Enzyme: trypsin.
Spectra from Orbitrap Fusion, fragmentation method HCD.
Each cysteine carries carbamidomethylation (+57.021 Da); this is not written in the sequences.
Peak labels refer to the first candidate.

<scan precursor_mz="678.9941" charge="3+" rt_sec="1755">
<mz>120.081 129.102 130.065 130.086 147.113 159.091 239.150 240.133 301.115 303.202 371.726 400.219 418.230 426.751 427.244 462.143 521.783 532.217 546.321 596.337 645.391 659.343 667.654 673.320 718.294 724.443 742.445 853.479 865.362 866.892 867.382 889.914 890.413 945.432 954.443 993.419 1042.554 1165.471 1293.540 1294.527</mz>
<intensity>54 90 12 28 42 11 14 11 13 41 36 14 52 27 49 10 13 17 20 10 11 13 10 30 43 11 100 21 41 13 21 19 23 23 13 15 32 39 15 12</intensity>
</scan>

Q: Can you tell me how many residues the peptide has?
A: 17 residues long.

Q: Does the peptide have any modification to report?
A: Yes: deamidation on N14.

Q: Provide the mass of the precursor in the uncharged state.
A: The calculation (m/z − 1.00728) × 3 returns 2033.960 Da.

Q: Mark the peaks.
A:
- 147.113: y1+ +K
- 303.202: y3+ +GV
- 418.230: y4+ +N[+0.9840]
- 546.321: y5+ +K
- 645.391: y6+ +V
- 742.445: y7+ +P
- 371.726: y7++
- 1042.554: y10+ +GDQ
- 521.783: y10++
- 659.343: y12++ +FQ
- 889.914: y15++ +CDW
- 532.217: b4+
- 718.294: b5+ +W
- 865.362: b6+ +F
- 993.419: b7+ +Q
- 1165.471: b9+ +GD
- 1293.540: b10+ +Q
- 866.892: b14++
- 129.102: y1-H2O+
- 130.086: y1-NH3+
- 400.219: y4-H2O+
- 853.479: y8-NH3+
- 427.244: y8-NH3++
- 945.432: y16-NH3++
- 239.150: b2-H2O+
- 240.133: b2-NH3+
- 120.081: b2-H2O++
- 673.320: precursor-NH3+++
- 301.115: internal QGD
- 462.143: internal CDW
- 596.337: internal PVKN[+0.9840]GV
- 159.091: imm W
- 890.413: y15++ isotope

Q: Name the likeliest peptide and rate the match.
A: KQCDWFQGDQPVKN[+0.9840]GVK
Estimated confidence: confident, 99%

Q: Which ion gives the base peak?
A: Assignment for m/z 742.445: y7+, i.e. the last 7 residues (PVKNGVK), charge 1+.